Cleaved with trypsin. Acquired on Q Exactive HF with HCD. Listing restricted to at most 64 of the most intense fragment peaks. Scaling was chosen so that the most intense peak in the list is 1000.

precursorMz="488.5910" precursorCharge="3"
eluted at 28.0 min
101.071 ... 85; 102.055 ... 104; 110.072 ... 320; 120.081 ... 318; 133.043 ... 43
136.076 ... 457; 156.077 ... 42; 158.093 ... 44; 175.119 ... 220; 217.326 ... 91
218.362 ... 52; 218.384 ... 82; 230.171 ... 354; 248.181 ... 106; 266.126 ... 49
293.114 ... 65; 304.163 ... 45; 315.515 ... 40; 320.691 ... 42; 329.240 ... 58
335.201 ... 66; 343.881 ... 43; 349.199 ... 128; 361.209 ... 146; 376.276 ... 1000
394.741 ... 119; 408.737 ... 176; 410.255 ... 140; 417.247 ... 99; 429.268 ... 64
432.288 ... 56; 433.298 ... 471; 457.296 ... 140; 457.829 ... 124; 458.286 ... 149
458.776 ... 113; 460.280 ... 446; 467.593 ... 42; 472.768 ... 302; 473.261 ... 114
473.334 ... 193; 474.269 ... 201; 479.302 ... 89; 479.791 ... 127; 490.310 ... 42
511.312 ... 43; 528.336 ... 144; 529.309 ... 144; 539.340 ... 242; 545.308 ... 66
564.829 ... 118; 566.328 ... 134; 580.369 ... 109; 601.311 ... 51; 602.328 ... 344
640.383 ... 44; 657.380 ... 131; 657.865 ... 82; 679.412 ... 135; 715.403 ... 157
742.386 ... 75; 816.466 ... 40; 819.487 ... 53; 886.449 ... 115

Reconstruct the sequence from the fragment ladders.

Precursor m/z 488.5910, charge 3+, neutral mass 1462.751 Da.

Beginning at water plus a proton (19.018), read the y ions from the C-terminus:
y1 175.119: +156.101 = R
y2 304.163: +129.044 = E
y3 417.247: +113.084 = L/I
y4 474.269: +57.022 = G
y5 545.308: +71.039 = A
y6 602.328: +57.020 = G
Subtracting the last y ion from MH+: 861.43 = residues left unassigned

The b-ion series, read from the N-terminus, with a start of 1.007 (one proton):
b1 361.209: +360.202 = M with the terminal +229.16
b2 460.280: +99.071 = V
b? 715.403: +255.123 = residues left unassigned

b 715.403 plus y 602.328 differs from the neutral mass plus two protons by 147.03 = M(+15.99)

The steps fix (tmt)-MV[gap 255.123]M(ox)GAGLER, where a mass stands for residues that they leave open. L stands for leucine or isoleucine, which have the same mass.

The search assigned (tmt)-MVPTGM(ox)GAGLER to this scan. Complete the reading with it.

255.123 = PTG (calculated 255.122)
Its calculated mass is 1462.748 Da, and the precursor gives 1462.751.

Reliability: confident
Assignments: 460.280 [b2] | 230.171 [intact tag] | 602.328 [y6] | 175.119 [y1] | 474.269 [y4] | 715.403 [b5] | 361.209 [b1] | 102.055 [immonium E] | 417.247 [y3] | 742.386 [y8-CH4SO] | 545.308 [y5] | 432.288 [a2] | 304.163 [y2] | 158.093 [y1-NH3]